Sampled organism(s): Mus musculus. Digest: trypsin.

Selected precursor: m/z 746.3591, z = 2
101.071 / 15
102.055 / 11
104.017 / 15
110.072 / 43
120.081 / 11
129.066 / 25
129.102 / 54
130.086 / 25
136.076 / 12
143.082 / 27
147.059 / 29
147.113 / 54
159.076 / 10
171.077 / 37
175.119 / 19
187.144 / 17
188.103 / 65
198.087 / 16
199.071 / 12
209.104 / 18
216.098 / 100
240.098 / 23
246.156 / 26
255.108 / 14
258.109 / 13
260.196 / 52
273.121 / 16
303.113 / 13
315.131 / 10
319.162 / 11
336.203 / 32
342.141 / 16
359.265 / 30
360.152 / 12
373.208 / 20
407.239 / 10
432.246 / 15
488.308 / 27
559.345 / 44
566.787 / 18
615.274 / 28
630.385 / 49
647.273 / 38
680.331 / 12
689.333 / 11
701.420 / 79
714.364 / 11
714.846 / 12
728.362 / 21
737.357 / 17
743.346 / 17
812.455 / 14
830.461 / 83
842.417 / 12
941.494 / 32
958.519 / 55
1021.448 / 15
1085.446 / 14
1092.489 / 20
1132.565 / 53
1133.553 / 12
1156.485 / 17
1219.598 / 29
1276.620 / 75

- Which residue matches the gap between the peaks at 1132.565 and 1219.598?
  The gap comes to 87.033. The residue that fits is serine (S), residue mass 87.032.

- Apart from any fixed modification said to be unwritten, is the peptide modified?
  Yes, specifically propionamide on C5.

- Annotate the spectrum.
  y1 147.113 | y2 260.196 | y3 359.265 | y4 488.308 | y5 559.345 | y6 630.385 | y7 701.420 | y8 830.461 | y9 958.519 | y10 1132.565 | y10^2 566.787 | y11 1219.598 | y12 1276.620 | y13^2 689.333 | b2 216.098 | b3 273.121 | b4 360.152 | y1-18 129.102 | y1-17 130.086 | y8-18 812.455 | y9-17 941.494 | y13-18^2 680.331 | b2-18 198.087 | b2-17 199.071 | b3-18 255.108 | b4-18 342.141 | a2 188.103 | parent-18^2 737.357 | internal-AA 143.082 | internal-TG 159.076 | internal-QE-18 240.098 | internal-QE 258.109 | internal-C(pam)Q 303.113 | Q immonium 101.071 | E immonium 102.055

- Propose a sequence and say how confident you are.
  NTGSC(pam)QEAAAEVLK (fairly high, 90%)